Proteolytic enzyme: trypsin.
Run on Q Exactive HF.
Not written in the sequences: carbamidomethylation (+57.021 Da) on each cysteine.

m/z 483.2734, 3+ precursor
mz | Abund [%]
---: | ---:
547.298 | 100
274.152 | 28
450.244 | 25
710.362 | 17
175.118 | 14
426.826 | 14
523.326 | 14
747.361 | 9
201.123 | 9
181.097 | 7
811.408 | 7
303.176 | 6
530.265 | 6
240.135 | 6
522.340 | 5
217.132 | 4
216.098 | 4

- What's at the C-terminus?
  R (arginine).

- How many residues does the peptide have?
  The peptide is 12 residues long.

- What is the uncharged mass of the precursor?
  First m/z − 1.00728, then × 3: 1446.798 Da.

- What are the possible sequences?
  1. QKVALPTYPFQR (high, 99%)

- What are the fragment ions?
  {"y1": 175.118, "b2-NH3": 240.135, "y4²⁺": 274.152, "y2": 303.176, "y3": 450.244, "b5-H2O": 522.340, "b5-NH3": 523.326, "y4-NH3": 530.265, "y4": 547.298, "y5": 710.362, "y6": 811.408}